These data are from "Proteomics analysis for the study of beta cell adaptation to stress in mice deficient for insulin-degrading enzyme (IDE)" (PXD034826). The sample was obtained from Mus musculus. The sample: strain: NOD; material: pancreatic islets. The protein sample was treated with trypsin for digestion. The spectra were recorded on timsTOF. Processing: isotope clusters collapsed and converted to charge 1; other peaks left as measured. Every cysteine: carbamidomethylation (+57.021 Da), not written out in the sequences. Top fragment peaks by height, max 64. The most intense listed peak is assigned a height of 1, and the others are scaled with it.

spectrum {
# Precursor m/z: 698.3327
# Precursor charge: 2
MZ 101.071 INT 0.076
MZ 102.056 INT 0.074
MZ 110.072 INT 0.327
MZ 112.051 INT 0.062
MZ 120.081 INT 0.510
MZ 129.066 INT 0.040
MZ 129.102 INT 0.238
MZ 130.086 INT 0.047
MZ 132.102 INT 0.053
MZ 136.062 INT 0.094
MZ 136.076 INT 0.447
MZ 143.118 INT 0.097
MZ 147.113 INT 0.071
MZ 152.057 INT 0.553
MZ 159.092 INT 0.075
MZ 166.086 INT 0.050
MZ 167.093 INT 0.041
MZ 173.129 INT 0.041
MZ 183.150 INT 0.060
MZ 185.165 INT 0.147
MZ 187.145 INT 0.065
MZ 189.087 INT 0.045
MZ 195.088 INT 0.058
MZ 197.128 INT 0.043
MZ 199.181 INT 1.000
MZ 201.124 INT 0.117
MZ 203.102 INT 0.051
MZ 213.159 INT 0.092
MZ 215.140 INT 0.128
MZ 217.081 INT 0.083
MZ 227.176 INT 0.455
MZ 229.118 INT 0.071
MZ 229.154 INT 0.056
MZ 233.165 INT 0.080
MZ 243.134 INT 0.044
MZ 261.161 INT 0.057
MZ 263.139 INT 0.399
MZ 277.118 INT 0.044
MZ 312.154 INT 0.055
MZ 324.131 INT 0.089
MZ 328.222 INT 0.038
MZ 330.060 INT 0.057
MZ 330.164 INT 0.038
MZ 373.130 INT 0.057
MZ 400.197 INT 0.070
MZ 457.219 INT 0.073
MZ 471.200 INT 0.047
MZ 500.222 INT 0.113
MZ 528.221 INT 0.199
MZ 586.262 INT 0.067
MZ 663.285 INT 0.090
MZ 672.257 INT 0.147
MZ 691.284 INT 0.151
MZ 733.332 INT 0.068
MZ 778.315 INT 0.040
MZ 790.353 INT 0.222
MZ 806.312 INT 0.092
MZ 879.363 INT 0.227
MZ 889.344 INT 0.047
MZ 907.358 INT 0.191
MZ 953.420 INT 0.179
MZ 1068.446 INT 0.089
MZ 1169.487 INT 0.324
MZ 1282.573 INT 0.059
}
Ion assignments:
166.086 → y1
263.139 → y2
400.197 → y3
457.219 → y4
586.262 → y5
733.332 → y6
790.353 → y7
953.420 → y8
1068.446 → y9
1169.487 → y10
1282.573 → y11
227.176 → b2
328.222 → b3
199.181 → a2
167.093 → int. GH-CO
187.145 → int. LT-CO
189.087 → int. TD-CO
195.088 → int. GH
197.128 → int. LT-H2O
215.140 → int. LT
217.081 → int. TD
277.118 → int. FE
312.154 → int. LTD-H2O
324.131 → int. EGH
330.164 → int. LTD
471.200 → int. FEGH
102.056 → imm E
110.072 → imm H
120.081 → imm F
136.076 → imm Y
Top hit: ILTDYGFEGHPF, secure
Mods: none; Calculated monoisotopic mass: 1394.6507 Da; Mass error: +0.1 ppm; Share of listed intensity explained: 59%; Backbone bonds with an ion: 11 of 11; Precursor neutral mass: 1394.651 Da; Order taken from the database: none